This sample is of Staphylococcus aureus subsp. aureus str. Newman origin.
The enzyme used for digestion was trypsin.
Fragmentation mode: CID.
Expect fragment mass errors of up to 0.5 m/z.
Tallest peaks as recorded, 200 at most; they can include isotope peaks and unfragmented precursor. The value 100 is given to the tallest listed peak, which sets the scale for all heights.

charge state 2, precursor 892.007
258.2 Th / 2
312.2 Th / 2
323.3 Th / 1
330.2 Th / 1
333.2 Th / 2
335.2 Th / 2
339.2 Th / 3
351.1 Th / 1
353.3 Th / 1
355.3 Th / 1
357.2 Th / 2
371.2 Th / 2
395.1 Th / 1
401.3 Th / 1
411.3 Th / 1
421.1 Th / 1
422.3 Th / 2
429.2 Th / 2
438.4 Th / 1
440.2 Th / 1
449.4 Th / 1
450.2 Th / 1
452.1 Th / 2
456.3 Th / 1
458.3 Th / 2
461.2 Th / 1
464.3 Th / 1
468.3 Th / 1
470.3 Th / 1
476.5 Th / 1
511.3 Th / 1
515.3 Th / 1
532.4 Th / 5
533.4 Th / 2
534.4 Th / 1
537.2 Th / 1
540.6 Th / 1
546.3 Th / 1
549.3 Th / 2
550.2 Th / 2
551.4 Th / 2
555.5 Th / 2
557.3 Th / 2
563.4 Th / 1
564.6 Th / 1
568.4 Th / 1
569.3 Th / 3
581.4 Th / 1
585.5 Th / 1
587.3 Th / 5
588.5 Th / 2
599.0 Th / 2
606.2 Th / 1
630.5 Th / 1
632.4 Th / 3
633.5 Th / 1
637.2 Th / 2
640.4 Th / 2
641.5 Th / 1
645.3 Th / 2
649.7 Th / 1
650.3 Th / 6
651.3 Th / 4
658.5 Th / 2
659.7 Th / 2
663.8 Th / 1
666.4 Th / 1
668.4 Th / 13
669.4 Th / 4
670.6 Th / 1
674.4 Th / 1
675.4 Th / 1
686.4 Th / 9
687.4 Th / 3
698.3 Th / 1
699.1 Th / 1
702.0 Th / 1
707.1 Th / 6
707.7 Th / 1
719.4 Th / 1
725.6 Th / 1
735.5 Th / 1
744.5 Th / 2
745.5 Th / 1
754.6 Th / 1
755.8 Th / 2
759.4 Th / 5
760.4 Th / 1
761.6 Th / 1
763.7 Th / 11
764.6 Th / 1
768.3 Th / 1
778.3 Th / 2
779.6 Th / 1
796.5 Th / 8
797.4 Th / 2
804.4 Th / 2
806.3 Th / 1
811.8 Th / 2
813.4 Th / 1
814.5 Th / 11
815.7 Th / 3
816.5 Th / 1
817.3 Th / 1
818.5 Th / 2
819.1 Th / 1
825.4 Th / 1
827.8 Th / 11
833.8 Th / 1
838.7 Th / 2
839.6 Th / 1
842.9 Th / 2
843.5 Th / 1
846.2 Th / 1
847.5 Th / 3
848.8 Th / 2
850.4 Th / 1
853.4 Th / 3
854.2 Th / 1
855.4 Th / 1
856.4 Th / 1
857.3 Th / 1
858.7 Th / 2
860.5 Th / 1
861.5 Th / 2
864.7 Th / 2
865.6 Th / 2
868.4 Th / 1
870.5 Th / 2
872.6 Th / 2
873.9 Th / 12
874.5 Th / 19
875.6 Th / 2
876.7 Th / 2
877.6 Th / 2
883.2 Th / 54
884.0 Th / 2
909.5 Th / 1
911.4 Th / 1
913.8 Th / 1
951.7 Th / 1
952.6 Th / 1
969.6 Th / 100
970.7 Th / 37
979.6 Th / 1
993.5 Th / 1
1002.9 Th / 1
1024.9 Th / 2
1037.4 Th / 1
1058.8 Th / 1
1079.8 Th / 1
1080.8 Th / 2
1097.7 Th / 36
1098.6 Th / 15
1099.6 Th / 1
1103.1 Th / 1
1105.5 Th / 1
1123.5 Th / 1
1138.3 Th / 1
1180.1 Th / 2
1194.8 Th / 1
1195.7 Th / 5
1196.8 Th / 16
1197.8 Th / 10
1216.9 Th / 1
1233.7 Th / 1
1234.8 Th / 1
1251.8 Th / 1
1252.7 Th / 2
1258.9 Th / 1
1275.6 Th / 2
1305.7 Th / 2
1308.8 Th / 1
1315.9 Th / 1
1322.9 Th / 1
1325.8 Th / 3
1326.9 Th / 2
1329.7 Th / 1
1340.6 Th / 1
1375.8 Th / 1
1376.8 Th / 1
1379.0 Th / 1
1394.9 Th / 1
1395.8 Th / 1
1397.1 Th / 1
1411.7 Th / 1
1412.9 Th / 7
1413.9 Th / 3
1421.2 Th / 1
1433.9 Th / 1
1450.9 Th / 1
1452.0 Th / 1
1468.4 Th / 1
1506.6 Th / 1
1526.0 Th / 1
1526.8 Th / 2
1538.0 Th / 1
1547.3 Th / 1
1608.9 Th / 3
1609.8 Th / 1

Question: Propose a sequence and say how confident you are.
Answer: EKLSEVKPLNIAQASR, probability 99%

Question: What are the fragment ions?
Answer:
532.4 → y5
759.4 → y7
872.6 → y8
969.6 → y9
1097.7 → y10
549.3 → y10^2
1196.8 → y11
1325.8 → y12
1412.9 → y13
707.1 → y13^2
763.7 → y14^2
827.8 → y15^2
258.2 → b2
371.2 → b3
587.3 → b5
686.4 → b6
814.5 → b7
1608.9 → b15
569.3 → b5-H2O
668.4 → b6-H2O
796.5 → b7-H2O
658.5 → a6
883.2 → parent-H2O^2
533.4 → y5 iso1
687.4 → b6 iso1
760.4 → y7 iso1
797.4 → b7-H2O iso1
815.7 → b7 iso1
970.7 → y9 iso1
1098.6 → y10 iso1
1197.8 → y11 iso1
1326.9 → y12 iso1
1413.9 → y13 iso1
1609.8 → b15 iso1

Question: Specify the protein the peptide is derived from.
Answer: tRNA uridine 5-carboxymethylaminomethyl modification enzyme MnmG (mnmG, A6QKK1), residues 584 to 599.

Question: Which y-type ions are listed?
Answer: y5, y7, y8, y9, y10, y11, y12, y13, y14 and y15.

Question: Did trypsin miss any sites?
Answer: The enzyme failed to cut after K2, giving a count of 1.

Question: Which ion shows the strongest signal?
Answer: m/z 969.6 = y9; the last 9 residues (PLNIAQASR), charge 1+.